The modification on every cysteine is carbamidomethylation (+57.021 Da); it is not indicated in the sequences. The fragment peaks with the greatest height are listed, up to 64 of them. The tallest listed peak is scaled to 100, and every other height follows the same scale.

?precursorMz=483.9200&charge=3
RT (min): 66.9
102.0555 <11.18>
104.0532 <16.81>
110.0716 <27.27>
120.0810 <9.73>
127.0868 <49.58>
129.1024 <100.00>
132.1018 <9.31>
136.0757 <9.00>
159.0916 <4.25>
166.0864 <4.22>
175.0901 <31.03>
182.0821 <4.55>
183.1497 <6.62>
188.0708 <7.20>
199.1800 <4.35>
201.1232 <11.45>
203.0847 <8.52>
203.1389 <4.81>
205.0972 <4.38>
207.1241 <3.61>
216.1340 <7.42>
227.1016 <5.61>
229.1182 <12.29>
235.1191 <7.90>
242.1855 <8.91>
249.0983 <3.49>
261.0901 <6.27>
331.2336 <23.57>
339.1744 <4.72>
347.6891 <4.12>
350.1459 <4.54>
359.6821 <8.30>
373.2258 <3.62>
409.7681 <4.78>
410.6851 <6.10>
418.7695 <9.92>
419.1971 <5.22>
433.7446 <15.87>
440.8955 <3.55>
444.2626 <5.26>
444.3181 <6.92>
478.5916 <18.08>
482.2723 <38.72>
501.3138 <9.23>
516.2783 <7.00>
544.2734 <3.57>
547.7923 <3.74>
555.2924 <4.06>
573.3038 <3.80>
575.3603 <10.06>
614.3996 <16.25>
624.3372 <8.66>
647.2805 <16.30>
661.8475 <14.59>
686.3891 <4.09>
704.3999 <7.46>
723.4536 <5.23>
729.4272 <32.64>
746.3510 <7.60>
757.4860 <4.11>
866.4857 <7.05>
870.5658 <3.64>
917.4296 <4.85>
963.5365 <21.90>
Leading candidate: AMSKDNVEMIKAL [0.99]
Mods: none
Matched intensity: 24%
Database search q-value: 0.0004
Measured neutral mass: 1448.738 Da
Order not shown by the fragments: A1-M2, S3-N6
Matched peaks:
102.0555 <11.18> immonium E
104.0532 <16.81> immonium M
110.0716 <27.27> n/a
120.0810 <9.73> n/a
127.0868 <49.58> n/a
129.1024 <100.00> n/a
132.1018 <9.31> y1
136.0757 <9.00> n/a
159.0916 <4.25> n/a
166.0864 <4.22> n/a
175.0901 <31.03> a2
182.0821 <4.55> n/a
183.1497 <6.62> n/a
188.0708 <7.20> n/a
199.1800 <4.35> n/a
201.1232 <11.45> n/a
203.0847 <8.52> b2
203.1389 <4.81> y2
205.0972 <4.38> n/a
207.1241 <3.61> n/a
216.1340 <7.42> n/a
227.1016 <5.61> n/a
229.1182 <12.29> n/a
235.1191 <7.90> n/a
242.1855 <8.91> n/a
249.0983 <3.49> n/a
261.0901 <6.27> n/a
331.2336 <23.57> y3
339.1744 <4.72> n/a
347.6891 <4.12> n/a
350.1459 <4.54> n/a
359.6821 <8.30> n/a
373.2258 <3.62> int MIK
409.7681 <4.78> n/a
410.6851 <6.10> n/a
418.7695 <9.92> n/a
419.1971 <5.22> n/a
433.7446 <15.87> n/a
440.8955 <3.55> n/a
444.2626 <5.26> int MIKA
444.3181 <6.92> y4
478.5916 <18.08> n/a
482.2723 <38.72> n/a
501.3138 <9.23> n/a
516.2783 <7.00> n/a
544.2734 <3.57> n/a
547.7923 <3.74> n/a
555.2924 <4.06> n/a
573.3038 <3.80> n/a
575.3603 <10.06> y5
614.3996 <16.25> n/a
624.3372 <8.66> y11(2+)
647.2805 <16.30> b6
661.8475 <14.59> n/a
686.3891 <4.09> y6-H2O
704.3999 <7.46> y6
723.4536 <5.23> n/a
729.4272 <32.64> n/a
746.3510 <7.60> b7
757.4860 <4.11> n/a
866.4857 <7.05> n/a
870.5658 <3.64> n/a
917.4296 <4.85> n/a
963.5365 <21.90> n/a
Probable co-eluting peptide: KDLMPHDLARAAL/3 at m/z 484.27, with y5 501.31, y6 614.40, y7 729.43, y8 866.49, y9 963.54

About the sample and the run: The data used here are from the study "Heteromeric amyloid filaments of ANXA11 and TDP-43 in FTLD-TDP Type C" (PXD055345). This sample is of Homo sapiens origin. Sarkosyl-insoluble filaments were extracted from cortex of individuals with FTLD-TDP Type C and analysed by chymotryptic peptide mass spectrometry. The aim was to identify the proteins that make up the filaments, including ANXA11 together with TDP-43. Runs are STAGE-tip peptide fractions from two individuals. The digestion used chymotrypsin. For these measurements the instrument was Q Exactive Plus and fragmentation was done by HCD.